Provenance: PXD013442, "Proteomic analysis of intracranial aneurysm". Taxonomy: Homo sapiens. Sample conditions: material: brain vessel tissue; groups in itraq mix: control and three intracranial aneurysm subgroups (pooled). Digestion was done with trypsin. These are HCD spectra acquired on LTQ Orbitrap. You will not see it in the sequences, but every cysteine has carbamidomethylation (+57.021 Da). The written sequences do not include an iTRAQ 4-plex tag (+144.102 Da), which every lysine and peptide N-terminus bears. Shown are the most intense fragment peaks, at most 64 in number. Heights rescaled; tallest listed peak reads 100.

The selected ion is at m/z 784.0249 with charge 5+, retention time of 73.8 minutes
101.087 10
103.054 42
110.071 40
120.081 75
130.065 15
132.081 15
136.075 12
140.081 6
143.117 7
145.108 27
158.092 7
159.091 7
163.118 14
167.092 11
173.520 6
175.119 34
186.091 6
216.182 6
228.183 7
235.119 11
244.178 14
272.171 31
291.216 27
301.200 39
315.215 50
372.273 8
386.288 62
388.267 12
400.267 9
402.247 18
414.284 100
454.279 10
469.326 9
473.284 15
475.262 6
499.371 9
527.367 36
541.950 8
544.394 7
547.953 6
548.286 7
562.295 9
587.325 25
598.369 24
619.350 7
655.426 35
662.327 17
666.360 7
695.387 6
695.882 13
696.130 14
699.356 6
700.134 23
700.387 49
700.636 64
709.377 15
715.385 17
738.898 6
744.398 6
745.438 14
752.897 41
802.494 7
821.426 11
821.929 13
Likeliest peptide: VAVIQFSDDPKVEFLLNAHSSKDEVQNAVQR
Estimated probability: 90%
Modifications: only the fixed ones
Molecular formula: C165[13C]9H279N46[15N]3O53
Share of listed intensity explained: 58%
Organism: Homo sapiens
Stretches of unproven order: S7-A18, S21-V25, V29-Q30
Fragment annotation:
101.087 10 n/a
103.054 42 n/a
110.071 40 immonium H
120.081 75 immonium F
130.065 15 n/a
132.081 15 n/a
136.075 12 n/a
140.081 6 n/a
143.117 7 n/a
145.108 27 cleaved tag
158.092 7 y1-NH3
159.091 7 n/a
163.118 14 n/a
167.092 11 n/a
173.520 6 n/a
175.119 34 y1
186.091 6 n/a
216.182 6 a1
228.183 7 n/a
235.119 11 n/a
244.178 14 b1
272.171 31 n/a
291.216 27 n/a
301.200 39 n/a
315.215 50 b2
372.273 8 internal KV
386.288 62 a3
388.267 12 n/a
400.267 9 n/a
402.247 18 y3
414.284 100 b3
454.279 10 n/a
469.326 9 internal PKV
473.284 15 y4
475.262 6 internal SKD
499.371 9 a4
527.367 36 b4
541.950 8 n/a
544.394 7 n/a
547.953 6 y13+++
548.286 7 y13+++ isotope
562.295 9 internal SSKD
587.325 25 y5
598.369 24 internal PKVE
619.350 7 n/a
655.426 35 b5
662.327 17 n/a
666.360 7 n/a
695.387 6 n/a
695.882 13 n/a
696.130 14 n/a
699.356 6 n/a
700.134 23 n/a
700.387 49 n/a
700.636 64 n/a
709.377 15 y11++
715.385 17 y6
738.898 6 n/a
744.398 6 n/a
745.438 14 internal PKVEF
752.897 41 y12++
802.494 7 b6
821.426 11 y13++
821.929 13 y13++ isotope